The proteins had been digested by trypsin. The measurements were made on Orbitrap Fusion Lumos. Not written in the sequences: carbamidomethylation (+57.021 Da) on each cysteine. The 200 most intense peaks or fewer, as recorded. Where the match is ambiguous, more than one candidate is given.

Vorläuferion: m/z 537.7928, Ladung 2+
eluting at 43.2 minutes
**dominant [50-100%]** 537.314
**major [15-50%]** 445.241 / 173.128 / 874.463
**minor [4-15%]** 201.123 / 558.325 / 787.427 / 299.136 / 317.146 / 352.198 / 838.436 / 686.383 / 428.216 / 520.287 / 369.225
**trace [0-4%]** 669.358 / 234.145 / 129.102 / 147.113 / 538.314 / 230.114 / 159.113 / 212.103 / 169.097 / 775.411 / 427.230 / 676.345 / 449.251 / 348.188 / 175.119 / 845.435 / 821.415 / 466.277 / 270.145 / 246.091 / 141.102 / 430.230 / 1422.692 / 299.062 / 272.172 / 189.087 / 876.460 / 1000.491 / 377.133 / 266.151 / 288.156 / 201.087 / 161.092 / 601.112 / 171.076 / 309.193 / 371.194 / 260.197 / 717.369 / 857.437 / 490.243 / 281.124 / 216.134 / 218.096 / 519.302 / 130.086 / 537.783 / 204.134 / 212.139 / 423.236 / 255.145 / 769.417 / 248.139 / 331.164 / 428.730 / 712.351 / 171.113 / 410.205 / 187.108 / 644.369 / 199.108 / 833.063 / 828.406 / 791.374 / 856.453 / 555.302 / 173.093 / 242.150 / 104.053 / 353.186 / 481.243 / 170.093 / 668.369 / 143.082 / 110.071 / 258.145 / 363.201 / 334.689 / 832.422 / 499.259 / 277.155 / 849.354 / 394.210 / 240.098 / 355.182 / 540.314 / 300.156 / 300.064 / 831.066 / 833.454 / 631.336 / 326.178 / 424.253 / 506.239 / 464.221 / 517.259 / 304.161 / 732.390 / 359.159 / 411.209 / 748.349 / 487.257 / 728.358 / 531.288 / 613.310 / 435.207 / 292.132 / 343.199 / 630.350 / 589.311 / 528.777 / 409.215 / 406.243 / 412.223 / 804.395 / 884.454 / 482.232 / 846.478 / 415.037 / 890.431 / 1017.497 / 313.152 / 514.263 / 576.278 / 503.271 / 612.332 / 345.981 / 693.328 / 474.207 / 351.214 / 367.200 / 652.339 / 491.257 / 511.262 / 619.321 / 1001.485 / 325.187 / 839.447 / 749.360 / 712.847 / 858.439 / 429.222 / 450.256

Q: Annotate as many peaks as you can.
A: 129.102 = y1-H2O, 130.086 = y1-NH3, 147.113 = y1, 161.092 = internal-ST-CO, 171.076 = internal-ST-H2O, 173.128 = a2, 189.087 = internal-ST, 201.123 = b2, 212.103 = internal-PN, 216.134 = y2-H2O, 230.114 = internal-TQ, 234.145 = y2, 242.150 = internal-QI, 270.145 = b3-H2O, 281.124 = internal-PNS-H2O, 288.156 = b3, 299.136 = internal-PNS, 317.146 = internal-STQ, 325.187 = internal-IPN, 331.164 = y3-NH3, 334.689 = y6-H2O(2+), 343.199 = internal-TQI, 348.188 = y3, 371.194 = b4-H2O, 427.230 = y4-H2O, 428.216 = y4-NH3, 428.730 = y8-H2O(2+), 429.222 = y4-NH3 iso1, 430.230 = internal-LSTQ, 445.241 = y4, 517.259 = b5, 540.314 = y5-H2O, 558.325 = y5, 612.332 = b6-H2O, 630.350 = b6, 668.369 = y6-H2O, 669.358 = y6-NH3, 686.383 = y6, 769.417 = y7-H2O, 787.427 = y7, 856.453 = y8-H2O, 857.437 = y8-NH3, 858.439 = y8-NH3 iso1, 874.463 = y8

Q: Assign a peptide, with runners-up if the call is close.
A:
  SLSTQIPNSK (confident)

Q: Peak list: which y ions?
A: y1, y2, y3, y4, y5, y6, y7 and y8.